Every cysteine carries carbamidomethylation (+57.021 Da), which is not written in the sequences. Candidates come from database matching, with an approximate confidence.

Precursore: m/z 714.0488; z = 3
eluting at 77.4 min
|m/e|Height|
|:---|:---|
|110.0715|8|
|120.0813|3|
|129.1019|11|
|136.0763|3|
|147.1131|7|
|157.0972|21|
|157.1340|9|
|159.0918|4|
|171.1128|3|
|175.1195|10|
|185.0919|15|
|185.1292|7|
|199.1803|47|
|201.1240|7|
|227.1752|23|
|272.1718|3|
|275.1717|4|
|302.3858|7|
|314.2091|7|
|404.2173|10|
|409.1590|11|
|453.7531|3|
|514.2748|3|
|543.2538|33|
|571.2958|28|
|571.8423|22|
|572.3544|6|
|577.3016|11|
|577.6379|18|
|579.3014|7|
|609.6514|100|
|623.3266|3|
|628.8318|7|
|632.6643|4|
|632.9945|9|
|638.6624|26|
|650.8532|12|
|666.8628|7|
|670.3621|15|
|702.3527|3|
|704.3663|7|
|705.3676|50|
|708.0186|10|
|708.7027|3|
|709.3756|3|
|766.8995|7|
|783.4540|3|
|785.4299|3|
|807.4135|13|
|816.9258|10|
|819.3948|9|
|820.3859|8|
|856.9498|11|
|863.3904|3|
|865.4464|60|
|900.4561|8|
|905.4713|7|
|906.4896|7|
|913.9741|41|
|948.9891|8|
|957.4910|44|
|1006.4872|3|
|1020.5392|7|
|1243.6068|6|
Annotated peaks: 110.0715 -> Imm-H; 120.0813 -> Imm-F; 129.1019 -> int. VG-CO; 157.0972 -> int. VG; 175.1195 -> y1; 185.0919 -> int. SP; 199.1803 -> a2; 201.1240 -> int. IS; 227.1752 -> b2; 314.2091 -> b3; 404.2173 -> y8 2+; 453.7531 -> y9 2+; 514.2748 -> y5; 571.2958 -> y6; 609.6514 -> y17 3+; 638.6624 -> y18 3+; 670.3621 -> y7; 709.3756 -> y13 2+; 785.4299 -> b14 2+; 807.4135 -> y8; 816.9258 -> y15 2+; 865.4464 -> y16 2+; 905.4713 -> y17-NH3 2+; 906.4896 -> y9; 913.9741 -> y17 2+; 948.9891 -> y18-NH3 2+; 957.4910 -> y18 2+
Likeliest peptide: LISPPTNFNHLVHVGPANGR - 0.99
PTMs: none | Chemical formula: C96H150N30O26 | Mass error: -4.3 ppm | Explained intensity: 61% | Cleavages seen: 11 of 19 | Protein match: Serine/threonine-protein kinase MRCK gamma (CDC42BPG, Q6DT37) | Position in protein: 1436-1455

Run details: The sample is from Homo sapiens. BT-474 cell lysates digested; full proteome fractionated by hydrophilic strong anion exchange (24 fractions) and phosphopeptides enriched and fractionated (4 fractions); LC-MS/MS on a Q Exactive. Sample details: material: cultured breast cancer cells. The protein sample was treated with trypsin for digestion. For these spectra the fragmentation method was HCD.